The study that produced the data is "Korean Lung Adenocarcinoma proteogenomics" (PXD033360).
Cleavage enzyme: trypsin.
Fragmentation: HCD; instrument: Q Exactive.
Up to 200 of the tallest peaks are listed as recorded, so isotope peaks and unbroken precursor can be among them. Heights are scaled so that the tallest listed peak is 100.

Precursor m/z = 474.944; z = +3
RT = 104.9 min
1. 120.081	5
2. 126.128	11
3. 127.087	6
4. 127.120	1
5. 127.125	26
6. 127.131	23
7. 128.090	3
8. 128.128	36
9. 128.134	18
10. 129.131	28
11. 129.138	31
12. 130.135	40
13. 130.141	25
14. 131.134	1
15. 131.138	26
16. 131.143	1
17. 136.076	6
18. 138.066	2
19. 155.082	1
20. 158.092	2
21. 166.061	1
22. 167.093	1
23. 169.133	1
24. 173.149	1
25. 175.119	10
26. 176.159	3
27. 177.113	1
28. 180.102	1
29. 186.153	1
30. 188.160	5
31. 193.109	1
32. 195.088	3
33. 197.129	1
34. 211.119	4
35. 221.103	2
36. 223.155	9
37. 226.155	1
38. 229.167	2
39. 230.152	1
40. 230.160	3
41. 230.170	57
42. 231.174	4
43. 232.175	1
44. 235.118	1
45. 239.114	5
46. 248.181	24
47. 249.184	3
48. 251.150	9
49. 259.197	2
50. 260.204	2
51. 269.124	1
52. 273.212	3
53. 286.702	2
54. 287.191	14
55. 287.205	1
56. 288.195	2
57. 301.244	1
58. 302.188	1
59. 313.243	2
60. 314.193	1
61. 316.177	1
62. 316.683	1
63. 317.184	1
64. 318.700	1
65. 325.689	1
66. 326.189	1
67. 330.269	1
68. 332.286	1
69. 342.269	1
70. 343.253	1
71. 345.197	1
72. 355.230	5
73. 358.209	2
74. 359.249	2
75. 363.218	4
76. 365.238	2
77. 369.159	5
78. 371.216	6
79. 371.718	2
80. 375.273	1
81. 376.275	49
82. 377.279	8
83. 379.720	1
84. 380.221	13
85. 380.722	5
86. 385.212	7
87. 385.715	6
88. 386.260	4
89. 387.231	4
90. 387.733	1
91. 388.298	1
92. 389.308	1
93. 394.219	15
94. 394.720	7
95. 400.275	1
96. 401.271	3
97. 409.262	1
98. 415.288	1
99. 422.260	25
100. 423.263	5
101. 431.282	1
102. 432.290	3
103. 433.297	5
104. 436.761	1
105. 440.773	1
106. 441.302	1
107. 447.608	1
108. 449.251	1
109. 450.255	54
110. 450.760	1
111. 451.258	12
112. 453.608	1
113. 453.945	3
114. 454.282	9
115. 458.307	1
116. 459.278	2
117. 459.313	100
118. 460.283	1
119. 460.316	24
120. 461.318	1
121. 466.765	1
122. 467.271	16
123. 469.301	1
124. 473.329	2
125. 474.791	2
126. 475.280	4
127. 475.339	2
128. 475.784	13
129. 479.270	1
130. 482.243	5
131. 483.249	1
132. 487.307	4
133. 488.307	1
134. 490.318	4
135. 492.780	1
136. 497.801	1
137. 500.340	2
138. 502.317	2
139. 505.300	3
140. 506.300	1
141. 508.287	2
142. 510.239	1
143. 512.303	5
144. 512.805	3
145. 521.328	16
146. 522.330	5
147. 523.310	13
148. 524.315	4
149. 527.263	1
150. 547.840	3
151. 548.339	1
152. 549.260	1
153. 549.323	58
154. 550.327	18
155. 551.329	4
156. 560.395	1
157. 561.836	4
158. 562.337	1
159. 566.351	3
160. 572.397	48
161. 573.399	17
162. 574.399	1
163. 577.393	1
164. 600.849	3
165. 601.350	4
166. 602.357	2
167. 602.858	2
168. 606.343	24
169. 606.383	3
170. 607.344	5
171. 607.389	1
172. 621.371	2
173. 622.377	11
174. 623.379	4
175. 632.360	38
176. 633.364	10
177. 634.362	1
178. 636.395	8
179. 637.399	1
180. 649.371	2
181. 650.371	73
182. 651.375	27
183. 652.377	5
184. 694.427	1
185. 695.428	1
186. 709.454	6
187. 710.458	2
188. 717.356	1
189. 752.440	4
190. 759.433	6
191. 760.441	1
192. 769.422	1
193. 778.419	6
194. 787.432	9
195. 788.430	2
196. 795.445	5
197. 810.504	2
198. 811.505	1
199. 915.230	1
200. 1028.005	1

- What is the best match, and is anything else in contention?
  [TMT6plex]-GYVTHLM[Oxidation]K[TMT6plex]
Posterior probability: 0.99

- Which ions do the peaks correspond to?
  459.313 [y2-CH4SO]; 650.371 [b4]; 549.323 [b3]; 230.170 [whole tag]; 450.255 [b2]; 376.275 [y1]; 572.397 [y3-CH4SO]; 130.135 [reporter ion]; 632.360 [b4-H2O]; 128.128 [reporter ion]; 129.138 [reporter ion]; 129.131 [reporter ion]; 651.375 [b4 isotope]; 127.125 [reporter ion]; 131.138 [reporter ion]; 130.141 [reporter ion]; 422.260 [a2]; 460.316 [y2-CH4SO isotope]; 127.131 [reporter ion]; 550.327 [b3 isotope]; 128.134 [reporter ion]; 573.399 [y3-CH4SO isotope]; 521.328 [a3]; 394.219 [b5++]; 287.191 [b1]; 523.310 [y2]; 451.258 [b2 isotope]; 622.377 [a4]; 126.128 [reporter ion]; 633.364 [b4-H2O isotope]; 223.155 [int. HL-CO]; 251.150 [int. HL]; 787.432 [b5]; 377.279 [y1 isotope]; 636.395 [y3]; 394.720 [b5++ isotope]; 385.212 [b5-H2O++]; 709.454 [y4-CH4SO]; 136.076 [immonium Y]; 759.433 [a5]; 385.715 [b5-H2O++ isotope]; 239.114 [int. TH]; 355.230 [y4-CH4SO++]; 522.330 [a3 isotope]; 652.377 [b4 2nd isotope]; 423.263 [a2 isotope]; 231.174 [whole tag isotope]; 211.119 [int. TH-CO]; 387.231 [y4++]; 524.315 [y2 isotope]; 623.379 [a4 isotope]; 551.329 [b3 2nd isotope]; 505.300 [y2-H2O]; 286.702 [y3-CH4SO++]; 221.103 [int. TH-H2O]; 288.195 [b1 isotope]; 710.458 [y4-CH4SO isotope]; 259.197 [a1]; 359.249 [y1-NH3]; 788.430 [b5 isotope]; 810.504 [y5-CH4SO]; 769.422 [b5-H2O]; 461.318 [y2-CH4SO 2nd isotope]; 131.143 [reporter ion]; 634.362 [b4-H2O 2nd isotope]; 453.608 [precursor-CH4SO+++]; 506.300 [y2-H2O isotope]; 574.399 [y3-CH4SO 2nd isotope]; 811.505 [y5-CH4SO isotope]; 127.120 [reporter ion]; 760.441 [a5 isotope]; 318.700 [y3++]; 637.399 [y3 isotope]; 232.175 [whole tag 2nd isotope]; 387.733 [y4++ isotope]; 287.205 [y3-CH4SO++ isotope]; 131.134 [reporter ion]

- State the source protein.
  Small ribosomal subunit protein eS17 (RPS17, P08708), residues 52 to 59.

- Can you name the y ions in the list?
  y1, y2, y3 and y4.

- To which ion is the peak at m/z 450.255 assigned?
  m/z: 450.255 | Ion: b2 | Description: the first 2 residues (GY), charge 1+

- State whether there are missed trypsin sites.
  No missed cleavages.